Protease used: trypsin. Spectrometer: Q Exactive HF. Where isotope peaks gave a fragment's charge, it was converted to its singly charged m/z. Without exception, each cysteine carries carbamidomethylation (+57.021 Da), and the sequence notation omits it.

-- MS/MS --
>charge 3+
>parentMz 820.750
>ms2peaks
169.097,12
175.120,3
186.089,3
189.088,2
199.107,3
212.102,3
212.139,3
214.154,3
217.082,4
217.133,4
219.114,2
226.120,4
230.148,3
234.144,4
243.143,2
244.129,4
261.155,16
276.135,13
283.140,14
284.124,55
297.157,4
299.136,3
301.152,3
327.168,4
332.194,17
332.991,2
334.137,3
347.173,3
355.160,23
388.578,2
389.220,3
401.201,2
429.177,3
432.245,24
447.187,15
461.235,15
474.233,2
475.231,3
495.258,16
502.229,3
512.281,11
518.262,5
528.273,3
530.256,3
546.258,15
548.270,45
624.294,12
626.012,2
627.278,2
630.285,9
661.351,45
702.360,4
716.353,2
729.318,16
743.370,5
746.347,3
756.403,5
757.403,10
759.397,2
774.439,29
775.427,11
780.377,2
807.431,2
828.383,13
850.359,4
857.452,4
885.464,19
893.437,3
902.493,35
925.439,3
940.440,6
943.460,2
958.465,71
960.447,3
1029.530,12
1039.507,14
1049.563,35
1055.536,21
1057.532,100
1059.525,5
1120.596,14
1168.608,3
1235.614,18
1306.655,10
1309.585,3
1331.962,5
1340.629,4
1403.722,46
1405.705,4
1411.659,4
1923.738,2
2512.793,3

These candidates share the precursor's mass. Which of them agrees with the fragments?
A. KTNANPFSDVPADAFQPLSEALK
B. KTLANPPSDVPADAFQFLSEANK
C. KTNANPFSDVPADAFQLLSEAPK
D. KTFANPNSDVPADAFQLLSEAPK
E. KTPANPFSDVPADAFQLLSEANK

The peptide is KTPANPFSDVPADAFQLLSEANK (E). b and y ions matched in the spectrum: 1 for A, 11 for B, 1 for C, 1 for D and 20 for E.

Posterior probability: 99%
Annotated peaks:
mz,ion
169.10,PA internal
186.09,AN internal
189.09,SE-CO internal
199.11,TP internal
212.10,NP internal
212.14,b2-H2O+
217.08,SE internal
219.11,AF internal
230.15,b2+
243.14,y2-H2O+
244.13,y2-NH3+
261.16,y2+
276.14,FQ internal
283.14,PAN internal
284.12,PAD internal
332.19,y3+
334.14,DAF internal
347.17,AFQ internal
355.16,PADA internal
389.22,FQL internal
401.20,LSEA internal
447.19,PFSD internal
461.24,y4+
495.26,b5-NH3+
502.23,PADAF internal
512.28,b5+
530.26,y5-H2O+
546.26,PFSDV internal
548.27,y5+
630.29,PADAFQ internal
661.35,y6+
702.36,y13++
743.37,y14-NH3++
756.40,b7+
757.40,y7-NH3+
774.44,y7+
885.46,y8-NH3+
902.49,y8+
940.44,b9-H2O+
958.47,b9+
1029.53,a10+
1039.51,b10-H2O+
1049.56,y9+
1057.53,b10+
1120.60,y10+
1235.61,y11+
1306.66,y12+
1340.63,b13+
1403.72,y13+
1411.66,b14+